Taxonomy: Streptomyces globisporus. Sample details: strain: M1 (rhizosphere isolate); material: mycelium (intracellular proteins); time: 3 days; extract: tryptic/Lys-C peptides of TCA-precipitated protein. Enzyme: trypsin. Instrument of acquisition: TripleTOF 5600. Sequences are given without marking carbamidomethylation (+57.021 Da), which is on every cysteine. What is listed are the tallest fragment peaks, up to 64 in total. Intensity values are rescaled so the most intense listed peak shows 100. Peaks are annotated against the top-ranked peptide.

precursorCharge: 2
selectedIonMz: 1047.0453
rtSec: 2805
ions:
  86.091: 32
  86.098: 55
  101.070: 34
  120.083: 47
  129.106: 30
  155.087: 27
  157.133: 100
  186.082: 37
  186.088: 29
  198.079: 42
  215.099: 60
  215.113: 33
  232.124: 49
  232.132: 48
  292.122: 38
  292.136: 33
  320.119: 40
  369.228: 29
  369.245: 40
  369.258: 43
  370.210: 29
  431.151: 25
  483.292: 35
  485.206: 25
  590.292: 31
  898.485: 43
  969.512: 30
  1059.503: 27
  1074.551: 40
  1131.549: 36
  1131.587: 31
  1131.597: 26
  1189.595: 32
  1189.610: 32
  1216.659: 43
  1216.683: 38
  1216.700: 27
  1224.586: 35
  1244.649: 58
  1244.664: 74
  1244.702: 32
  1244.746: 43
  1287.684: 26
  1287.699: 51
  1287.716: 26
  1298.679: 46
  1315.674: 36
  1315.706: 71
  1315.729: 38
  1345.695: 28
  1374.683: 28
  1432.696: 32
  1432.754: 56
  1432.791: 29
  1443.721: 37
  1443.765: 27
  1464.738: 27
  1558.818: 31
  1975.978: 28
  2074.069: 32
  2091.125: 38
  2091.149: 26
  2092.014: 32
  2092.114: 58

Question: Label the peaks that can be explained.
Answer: 232.132 -> y(2) | 1432.754 -> y(14) | 370.210 -> b(4) | 590.292 -> b(6) | 1074.551 -> b(11) | 1131.587 -> b(12) | 1244.664 -> b(13) | 1315.706 -> b(14) | 1443.765 -> b(15) | 1558.818 -> b(16) | 1975.978 -> b(20) | 215.099 -> y(2)-NH3 | 1298.679 -> b(14)-NH3 | 157.133 -> a(2) | 1216.683 -> a(13) | 1287.716 -> a(14) | 86.098 -> immonium L/I | 101.070 -> immonium Q | 120.083 -> immonium F

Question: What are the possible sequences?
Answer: AIGQGYASGLRGIAQDFGVNV - confident, 99%

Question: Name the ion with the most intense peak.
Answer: The annotation at m/z 157.133 is a(2), which stands for the first 2 residues (AI), charge 1+, minus CO.

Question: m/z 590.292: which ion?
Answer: The peak at m/z 590.292 is b(6): the first 6 residues (AIGQGY), charge 1+.

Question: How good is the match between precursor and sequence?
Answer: Theoretical m/z = 1047.0424, thus error = +2.8 ppm.